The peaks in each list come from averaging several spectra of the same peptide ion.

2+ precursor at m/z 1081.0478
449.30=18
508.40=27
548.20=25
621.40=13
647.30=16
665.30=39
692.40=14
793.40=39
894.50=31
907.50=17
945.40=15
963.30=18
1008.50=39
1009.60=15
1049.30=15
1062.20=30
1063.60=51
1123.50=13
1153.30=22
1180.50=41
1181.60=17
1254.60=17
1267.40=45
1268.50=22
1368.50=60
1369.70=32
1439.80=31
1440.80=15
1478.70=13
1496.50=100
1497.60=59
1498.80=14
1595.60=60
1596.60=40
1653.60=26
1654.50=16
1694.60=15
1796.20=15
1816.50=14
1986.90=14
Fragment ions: 508.40 is y4 | 621.40 is y5 | 692.40 is y6 | 907.50 is y9 | 1008.50 is y10 | 1123.50 is y11 | 1180.50 is y12 | 1267.40 is y13 | 1368.50 is y14 | 1439.80 is y15 | 1496.50 is y16 | 1595.60 is y17 | 1694.60 is y18 | 665.30 is b6 | 793.40 is b8 | 894.50 is b9 | 1153.30 is b12 | 1254.60 is b13 | 1653.60 is b18 | 1986.90 is b21 | 1478.70 is y16-18 | 449.30 is b4-18 | 548.20 is b5-18 | 647.30 is b6-18 | 963.30 is b10-18 | 1009.60 is y10 13C | 1181.60 is y12 13C | 1268.50 is y13 13C | 1369.70 is y14 13C | 1440.80 is y15 13C | 1497.60 is y16 13C | 1596.60 is y17 13C | 1654.50 is b18 13C
Top hit: DHLTVVGATSGDTGSAAIYGLR
P(correct): 99%
Not ruled out: none
Modifications: none; Monoisotopic mass: 2160.0811 Da; Source protein: Threonine synthase (thrc, Q42598); Stretches of unproven order: D1-T4, G14-A16, Y19-L21

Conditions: The sample derives from Schizosaccharomyces pombe. Peptides were fragmented with CID. Fragment m/z values are accurate only to about 0.5.